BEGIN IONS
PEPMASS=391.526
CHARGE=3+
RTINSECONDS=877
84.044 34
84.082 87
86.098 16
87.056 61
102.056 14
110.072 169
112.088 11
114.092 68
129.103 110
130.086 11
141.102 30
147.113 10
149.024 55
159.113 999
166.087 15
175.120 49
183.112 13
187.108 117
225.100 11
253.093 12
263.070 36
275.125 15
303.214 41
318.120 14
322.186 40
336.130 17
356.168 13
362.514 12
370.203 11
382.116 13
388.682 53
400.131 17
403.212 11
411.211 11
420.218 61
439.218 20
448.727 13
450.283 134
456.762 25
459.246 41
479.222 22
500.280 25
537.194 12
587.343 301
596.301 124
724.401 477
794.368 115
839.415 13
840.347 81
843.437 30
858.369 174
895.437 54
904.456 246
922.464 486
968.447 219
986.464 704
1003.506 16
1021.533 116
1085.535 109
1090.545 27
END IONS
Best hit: SVM(ox)DHHFRK - 0.99
Modified residues: oxidation on M3
Calculated monoisotopic mass: 1171.5557 Da
Bond coverage: 8 of 8
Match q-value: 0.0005
Protein's organism: Homo sapiens
Order taken from the database: none
Identified fragments: Imm-K-NH3 84.082; Imm-H 110.072; Imm-R-NH3 112.088; y1-H2O 129.103; y1-NH3 130.086; y1 147.113; a2 159.113; b2 187.108; int DH-CO 225.100; int DH 253.093; int M(ox)D 263.070; int HH 275.125; y2 303.214; y8+++ 362.514; int M(ox)DH 400.131; y6-H2O++ 411.211; y6++ 420.218; y3 450.283; y4 587.343; y5 724.401; y7-CH4SO 922.464; y7-H2O 968.447; y7 986.464; y8-CH4SO 1021.533; y8 1085.535

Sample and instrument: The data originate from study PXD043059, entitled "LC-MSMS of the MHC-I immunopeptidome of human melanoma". Source organism: Homo sapiens. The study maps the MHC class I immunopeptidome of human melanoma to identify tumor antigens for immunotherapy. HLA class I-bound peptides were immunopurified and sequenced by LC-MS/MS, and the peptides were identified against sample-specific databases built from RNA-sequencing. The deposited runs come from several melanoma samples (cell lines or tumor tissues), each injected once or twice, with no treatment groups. Recorded for this sample: extract: MHC class I immunoprecipitated peptides. Proteolytic digestion was not part of the sample preparation. Measurements were performed with orbitrap as the instrument.